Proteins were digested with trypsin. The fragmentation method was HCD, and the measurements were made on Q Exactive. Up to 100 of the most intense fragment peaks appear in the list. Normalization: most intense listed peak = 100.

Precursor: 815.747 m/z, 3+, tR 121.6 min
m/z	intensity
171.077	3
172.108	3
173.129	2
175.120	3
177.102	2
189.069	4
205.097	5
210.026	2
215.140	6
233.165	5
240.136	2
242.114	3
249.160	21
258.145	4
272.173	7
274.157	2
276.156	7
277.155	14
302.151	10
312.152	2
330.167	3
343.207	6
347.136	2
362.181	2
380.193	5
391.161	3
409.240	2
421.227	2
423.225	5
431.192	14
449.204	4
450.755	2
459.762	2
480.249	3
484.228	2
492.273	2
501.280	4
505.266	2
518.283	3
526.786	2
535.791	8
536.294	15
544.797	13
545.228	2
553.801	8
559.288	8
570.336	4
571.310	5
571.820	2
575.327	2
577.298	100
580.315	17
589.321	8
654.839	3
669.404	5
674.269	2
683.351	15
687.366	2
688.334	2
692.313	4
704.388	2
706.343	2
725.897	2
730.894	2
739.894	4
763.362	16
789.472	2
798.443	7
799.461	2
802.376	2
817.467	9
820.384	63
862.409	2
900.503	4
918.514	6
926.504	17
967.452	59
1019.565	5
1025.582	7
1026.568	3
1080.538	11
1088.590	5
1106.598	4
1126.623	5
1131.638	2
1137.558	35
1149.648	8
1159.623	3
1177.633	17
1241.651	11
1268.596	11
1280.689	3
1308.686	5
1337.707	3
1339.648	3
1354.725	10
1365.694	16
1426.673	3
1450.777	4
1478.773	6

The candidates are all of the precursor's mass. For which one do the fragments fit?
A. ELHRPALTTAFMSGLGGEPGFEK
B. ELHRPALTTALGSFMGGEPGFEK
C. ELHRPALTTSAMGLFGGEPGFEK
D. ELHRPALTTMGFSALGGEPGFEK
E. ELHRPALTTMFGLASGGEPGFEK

Best fit: C

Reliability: 99%
Matched peaks: internal FG-CO at 177.102, internal MG at 189.069, internal FG at 205.097, a2 at 215.140, y2-H2O at 258.145, y2 at 276.156, internal MGL at 302.151, internal SAMG at 347.136, b3-H2O at 362.181, b3 at 380.193, internal FGGE at 391.161, b7^2+ at 409.240, y3 at 423.225, internal EPGF at 431.192, b8-H2O^2+ at 450.755, b8^2+ at 459.762, y4 at 480.249, y9^2+ at 484.228, b9-H2O^2+ at 501.280, b4-H2O at 518.283, b4 at 536.294, b10-H2O^2+ at 544.797, b10^2+ at 553.801, y5-H2O at 559.288, internal PALTTS at 571.310, y5 at 577.298, b11-H2O^2+ at 580.315, b11^2+ at 589.321, b12^2+ at 654.839, b13^2+ at 683.351, y6-H2O at 688.334, b6 at 704.388, y6 at 706.343, b14-H2O^2+ at 730.894, b14^2+ at 739.894, y7 at 763.362, a7 at 789.472, b7-H2O at 799.461, y8-H2O at 802.376, b7 at 817.467, y8 at 820.384, b8-H2O at 900.503, b8 at 918.514, y9 at 967.452, b9 at 1019.565, y10 at 1080.538, b10-H2O at 1088.590, b10 at 1106.598, y11 at 1137.558, b11-H2O at 1159.623, b11 at 1177.633, y12 at 1268.596, b12 at 1308.686, a13 at 1337.707, y13 at 1339.648, b13 at 1365.694, y14 at 1426.673, a14 at 1450.777, b14 at 1478.773